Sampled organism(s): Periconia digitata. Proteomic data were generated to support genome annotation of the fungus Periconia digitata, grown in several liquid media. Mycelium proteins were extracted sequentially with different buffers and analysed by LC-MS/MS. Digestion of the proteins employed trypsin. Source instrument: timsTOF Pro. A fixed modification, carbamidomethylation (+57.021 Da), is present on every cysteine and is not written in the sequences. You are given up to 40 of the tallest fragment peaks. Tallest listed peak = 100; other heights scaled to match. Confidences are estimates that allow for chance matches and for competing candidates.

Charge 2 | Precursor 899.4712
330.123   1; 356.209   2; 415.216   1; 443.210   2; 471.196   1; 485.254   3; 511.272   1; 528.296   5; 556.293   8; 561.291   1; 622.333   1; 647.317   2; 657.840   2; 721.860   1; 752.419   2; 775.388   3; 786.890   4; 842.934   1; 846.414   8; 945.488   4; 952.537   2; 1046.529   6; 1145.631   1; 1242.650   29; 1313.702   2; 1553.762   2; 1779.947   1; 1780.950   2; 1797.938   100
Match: IIEEAPVTVAQSHTFR (confidence 0.99)
Formula: C80H128N22O25
Mass error: -7.9 ppm
Explained intensity: 91%
Cleavages seen: 9 of 15
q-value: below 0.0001
Protein: Acetyl-CoA carboxylase (PDIGIT_LOCUS14236, A0A9W4UQD9)
Location: 325-340
Species: Periconia digitata
Precursor neutral mass: 1796.928 Da
Marked peaks:
647.317  y5
775.388  y6
846.414  y7
945.488  y8
1046.529  y9
1242.650  y11
1313.702  y12
721.860  y13^2
842.934  y15^2
356.209  b3
485.254  b4
556.293  b5
752.419  b7
952.537  b9
1553.762  y14-H2O
528.296  a5
1797.938  precursor
443.210  internal IEEA